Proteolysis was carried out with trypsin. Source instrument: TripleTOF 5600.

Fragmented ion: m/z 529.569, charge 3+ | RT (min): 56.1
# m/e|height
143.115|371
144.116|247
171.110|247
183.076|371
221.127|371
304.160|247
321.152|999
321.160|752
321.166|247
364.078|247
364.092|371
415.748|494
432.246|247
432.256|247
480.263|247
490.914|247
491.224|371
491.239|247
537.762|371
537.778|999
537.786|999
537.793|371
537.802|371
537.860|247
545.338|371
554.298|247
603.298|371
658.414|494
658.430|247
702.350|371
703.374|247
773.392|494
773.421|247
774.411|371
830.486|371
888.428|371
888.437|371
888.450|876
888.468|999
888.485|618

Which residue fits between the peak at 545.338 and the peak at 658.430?
The distance between the peaks is 113.092, which fits the residue mass of leucine or isoleucine (L/I), 113.084.

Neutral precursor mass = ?
The value is 1585.685 Da, the product of (m/z − 1.00728) and 3.

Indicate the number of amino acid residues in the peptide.
A total of 13 residues.

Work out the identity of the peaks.
304.16 [y(2) +ER] | 432.26 [y(3) +K] | 545.34 [y(4) +I] | 658.43 [y(5) +L] | 830.49 [y(7) +GD] | 415.75 [y(7)++] | 480.26 [y(8)++ +E] | 537.78 [y(9)++ +D] | 603.30 [y(10)++ +M] | 183.08 [b(2)-H2O] | 364.09 [b(3)-H2O]

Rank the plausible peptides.
EAT[Phospho]MDEGDLIKER, 0.99

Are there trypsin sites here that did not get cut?
1; cleavage was missed after K11.

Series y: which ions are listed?
y2, y3, y4, y5, y7, y8, y9 and y10.